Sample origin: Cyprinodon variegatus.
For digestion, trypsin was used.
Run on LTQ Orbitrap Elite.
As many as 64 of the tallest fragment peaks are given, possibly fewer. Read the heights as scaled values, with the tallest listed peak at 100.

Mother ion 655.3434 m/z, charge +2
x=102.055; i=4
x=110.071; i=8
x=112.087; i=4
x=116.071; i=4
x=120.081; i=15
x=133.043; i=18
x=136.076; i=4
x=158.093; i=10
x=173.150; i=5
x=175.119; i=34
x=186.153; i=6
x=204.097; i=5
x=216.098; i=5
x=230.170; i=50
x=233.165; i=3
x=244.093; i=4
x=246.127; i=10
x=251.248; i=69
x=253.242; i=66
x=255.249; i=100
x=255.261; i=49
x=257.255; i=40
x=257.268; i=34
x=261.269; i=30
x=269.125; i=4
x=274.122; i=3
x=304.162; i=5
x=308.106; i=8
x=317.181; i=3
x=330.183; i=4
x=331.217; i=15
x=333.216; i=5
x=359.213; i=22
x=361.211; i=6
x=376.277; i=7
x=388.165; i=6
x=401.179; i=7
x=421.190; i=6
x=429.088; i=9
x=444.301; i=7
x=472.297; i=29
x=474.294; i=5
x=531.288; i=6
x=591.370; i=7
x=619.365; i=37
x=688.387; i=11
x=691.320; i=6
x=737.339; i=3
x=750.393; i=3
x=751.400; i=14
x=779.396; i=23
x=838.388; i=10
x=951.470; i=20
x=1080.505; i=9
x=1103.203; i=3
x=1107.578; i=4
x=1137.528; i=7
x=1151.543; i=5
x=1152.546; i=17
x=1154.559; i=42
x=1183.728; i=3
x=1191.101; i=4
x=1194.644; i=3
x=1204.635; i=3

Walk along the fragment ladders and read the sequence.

The neutral mass of the precursor (m/z 655.3434, 2+) is 1308.672 Da.

y ladder, read from the C-terminal end, beginning with water plus a proton (19.018):
y1 175.119: +156.101 = R
y2 304.162: +129.043 = E
y4 531.288: +227.126 = a gap (could be A + R, or L/I + N, or Q + V, in either order)
y5 691.320: +160.032 = C(+57.02)
y6 838.388: +147.068 = F
y7 951.470: +113.082 = L/I
Delta (MH+ - last y): 358.21 = E with the terminal +229.16

b series, N-terminal residue first, counted from a proton (1.007):
b1 359.213: +358.206 = E with the terminal +229.16
b2 472.297: +113.084 = L/I
b3 619.365: +147.068 = F
b4 779.396: +160.031 = C(+57.02)

From these steps alone: [TMT6plex]-ELFC[Carbamidomethyl]<gap 227.126>ER. Leu and Ile weigh the same, so both are written L.

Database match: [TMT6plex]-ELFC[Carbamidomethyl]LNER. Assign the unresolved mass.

227.126 = LN (calculated 227.127)
Its calculated mass is 1308.670 Da, and the precursor gives 1308.672.

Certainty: 0.99
Peak identities: whole tag = 230.170, b3 = 619.365, y1 = 175.119, b2 = 472.297, b4 = 779.396, b1 = 359.213, y7 = 951.470, C(cam) immonium = 133.043, F immonium = 120.081, a1 = 331.217, a4 = 751.400, y1-NH3 = 158.093, y6 = 838.388, a2 = 444.301, a3 = 591.370, y3-NH3 = 401.179, internal LFC[Carbamidomethyl] = 421.190, y5 = 691.320, y4 = 531.288, internal C[Carbamidomethyl]LN = 388.165, y2 = 304.162, R-NH3 immonium = 112.087, E immonium = 102.055